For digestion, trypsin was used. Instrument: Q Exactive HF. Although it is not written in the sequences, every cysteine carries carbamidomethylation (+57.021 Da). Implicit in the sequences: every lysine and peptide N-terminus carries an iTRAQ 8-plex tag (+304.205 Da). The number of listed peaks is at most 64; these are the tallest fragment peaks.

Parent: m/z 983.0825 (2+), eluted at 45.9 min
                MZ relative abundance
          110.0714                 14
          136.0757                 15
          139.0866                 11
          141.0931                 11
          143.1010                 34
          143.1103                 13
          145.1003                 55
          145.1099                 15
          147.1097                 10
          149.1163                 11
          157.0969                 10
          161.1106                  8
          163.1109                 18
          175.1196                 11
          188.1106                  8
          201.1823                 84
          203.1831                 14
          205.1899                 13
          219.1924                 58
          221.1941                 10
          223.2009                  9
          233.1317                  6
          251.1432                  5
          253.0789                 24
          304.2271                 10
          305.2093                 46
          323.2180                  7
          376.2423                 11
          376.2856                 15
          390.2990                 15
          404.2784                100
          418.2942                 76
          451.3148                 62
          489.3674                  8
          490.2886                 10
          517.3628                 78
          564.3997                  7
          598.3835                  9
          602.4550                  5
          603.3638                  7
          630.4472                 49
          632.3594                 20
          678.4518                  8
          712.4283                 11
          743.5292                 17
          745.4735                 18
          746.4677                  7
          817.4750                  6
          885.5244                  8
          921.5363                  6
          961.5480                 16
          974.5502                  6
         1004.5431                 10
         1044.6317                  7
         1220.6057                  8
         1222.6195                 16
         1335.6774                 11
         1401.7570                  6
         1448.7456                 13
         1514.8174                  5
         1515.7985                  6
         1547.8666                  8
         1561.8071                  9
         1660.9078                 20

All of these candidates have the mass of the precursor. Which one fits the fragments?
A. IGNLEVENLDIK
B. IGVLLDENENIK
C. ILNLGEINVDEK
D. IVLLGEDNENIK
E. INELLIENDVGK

D, which is IVLLGEDNENIK. The counts of b and y ions that match are 7 for A, 9 for B, 4 for C, 13 for D and 4 for E.

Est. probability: 0.99
Matched peaks: 451.3148 = y1 | 564.3997 = y2 | 678.4518 = y3 | 921.5363 = y5 | 1222.6195 = y8 | 1547.8666 = y11 | 418.2942 = b1 | 517.3628 = b2 | 630.4472 = b3 | 743.5292 = b4 | 1044.6317 = b7 | 1401.7570 = b10 | 1514.8174 = b11 | 390.2990 = a1 | 489.3674 = a2 | 602.4550 = a3 | 974.5502 = prec-NH3²⁺ | 305.2093 = cleaved tag